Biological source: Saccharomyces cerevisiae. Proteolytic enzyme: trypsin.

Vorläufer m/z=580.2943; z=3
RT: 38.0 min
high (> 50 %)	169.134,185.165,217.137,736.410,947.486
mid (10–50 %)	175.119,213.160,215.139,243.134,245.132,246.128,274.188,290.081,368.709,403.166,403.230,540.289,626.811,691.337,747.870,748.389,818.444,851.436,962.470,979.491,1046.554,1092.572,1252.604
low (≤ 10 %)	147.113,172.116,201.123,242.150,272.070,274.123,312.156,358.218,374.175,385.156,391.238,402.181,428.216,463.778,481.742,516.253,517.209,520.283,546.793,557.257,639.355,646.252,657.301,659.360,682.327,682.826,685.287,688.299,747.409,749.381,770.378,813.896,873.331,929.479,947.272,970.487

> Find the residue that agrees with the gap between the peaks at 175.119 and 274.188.
Delta = 99.069; match: valine (V) (residue mass 99.068).

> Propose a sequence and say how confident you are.
IMLEC[Carbamidomethyl]LQDPVHEVR
Reliability: 99%

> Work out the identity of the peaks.
ion	m/z
y1	175.119
y2	274.188
y3	403.230
y4	540.289
y5	639.355
y6	736.410
y6^2	368.709
y7	851.436
y8	979.491
y9	1092.572
y9^2	546.793
y10	1252.604
y10^2	626.811
y12^2	747.870
b2	245.132
b3	358.218
y8-NH3	962.470
y8-NH3^2	481.742
y11-H2O^2	682.327
a2	217.137
internal LE-CO	215.139
internal LQ	242.150
internal LE	243.134
internal C[Carbamidomethyl]L-CO	246.128
internal EC[Carbamidomethyl]-H2O	272.070
internal C[Carbamidomethyl]L	274.123
internal EC[Carbamidomethyl]	290.081
internal DPV	312.156
internal MLE	374.175
internal LEC[Carbamidomethyl]-H2O	385.156
internal C[Carbamidomethyl]LQ	402.181
internal LEC[Carbamidomethyl]	403.166
internal C[Carbamidomethyl]LQD	517.209
y11-H2O^2 iso1	682.826